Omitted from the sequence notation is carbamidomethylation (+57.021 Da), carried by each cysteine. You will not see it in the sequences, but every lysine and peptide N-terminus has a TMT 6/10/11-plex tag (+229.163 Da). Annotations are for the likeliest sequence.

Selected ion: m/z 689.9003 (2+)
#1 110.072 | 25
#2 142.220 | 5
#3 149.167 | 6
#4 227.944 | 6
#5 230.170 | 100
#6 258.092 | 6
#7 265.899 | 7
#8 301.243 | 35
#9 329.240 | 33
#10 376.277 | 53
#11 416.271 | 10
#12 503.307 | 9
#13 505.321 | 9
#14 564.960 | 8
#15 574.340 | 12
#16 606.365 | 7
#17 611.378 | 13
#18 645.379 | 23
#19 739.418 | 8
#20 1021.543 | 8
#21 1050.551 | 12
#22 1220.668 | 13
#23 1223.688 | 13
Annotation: 230.170 tag ion | 301.243 a1 | 329.240 b1 | 376.277 y1 | 416.271 b2 | 503.307 b3 | 505.321 y2 | 574.340 b4 | 606.365 y3 | 645.379 b5 | 1050.551 y8
Peptide call: VSSAAQTEK 99%
Mods: only the fixed ones; Formula: C53[13C]8H105N13[15N]2O20; Precursor error: -0.6 ppm; Matched intensity: 72%; Bonds covered: 8 of 8; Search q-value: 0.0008; Protein: Glutaryl-CoA dehydrogenase, mitochondrial (GCDH, Q92947); Taxon: Homo sapiens; Peptide ends: one end was not made by the enzyme

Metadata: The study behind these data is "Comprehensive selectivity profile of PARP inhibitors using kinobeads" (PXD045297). The sample is from Homo sapiens. Conditions of this sample: material: lysate mix of HEK293, K-562, HepG2 cells and placenta; method: kinobeads pull-down, TMT labelled. Protease for the digest: trypsin.